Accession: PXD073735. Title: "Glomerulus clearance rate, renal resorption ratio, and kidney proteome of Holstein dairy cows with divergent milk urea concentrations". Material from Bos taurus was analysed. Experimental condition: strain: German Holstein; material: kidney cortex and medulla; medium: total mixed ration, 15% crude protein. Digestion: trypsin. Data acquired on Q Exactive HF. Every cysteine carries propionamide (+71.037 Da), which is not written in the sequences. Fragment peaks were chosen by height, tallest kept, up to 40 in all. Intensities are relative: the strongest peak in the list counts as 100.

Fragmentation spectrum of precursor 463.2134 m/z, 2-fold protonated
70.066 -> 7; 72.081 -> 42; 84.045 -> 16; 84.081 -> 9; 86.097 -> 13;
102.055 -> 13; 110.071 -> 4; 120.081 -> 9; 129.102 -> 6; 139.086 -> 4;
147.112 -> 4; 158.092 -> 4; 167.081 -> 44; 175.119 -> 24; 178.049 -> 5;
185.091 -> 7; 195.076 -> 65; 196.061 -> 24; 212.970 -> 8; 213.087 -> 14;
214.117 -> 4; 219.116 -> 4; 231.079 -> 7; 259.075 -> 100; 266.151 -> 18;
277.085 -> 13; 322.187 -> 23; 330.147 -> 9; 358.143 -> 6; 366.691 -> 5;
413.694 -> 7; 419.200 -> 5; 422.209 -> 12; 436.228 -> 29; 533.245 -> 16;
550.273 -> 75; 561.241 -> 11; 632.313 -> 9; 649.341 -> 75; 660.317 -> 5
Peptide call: EM[Oxidation]VNNFR
Confidence in the match: 0.99
PTMs: oxidation on M2
Chemical formula: C38H60N12O13S
Calculated mass: 924.4124 Da
Mass error: -0.1 ppm
Share of listed intensity explained: 63%
Cleavages seen: 5 of 6
Protein: Carbonic anhydrase (CA12, F1MPL2)
Location: 269-275
Measured neutral mass: 924.412 Da
Residues whose order the peaks leave open: E1-M2
Assigned peaks: 72.081 is imm V, 84.045 is imm E-H2O, 102.055 is a1, 120.081 is imm F, 158.092 is y1-NH3, 175.119 is y1, 213.087 is b2-CH4SO, 214.117 is int. VN, 259.075 is b2-H2O, 277.085 is b2, 322.187 is y2, 358.143 is b3-H2O, 419.200 is y3-NH3, 436.228 is y3, 533.245 is y4-NH3, 550.273 is y4, 632.313 is y5-NH3, 649.341 is y5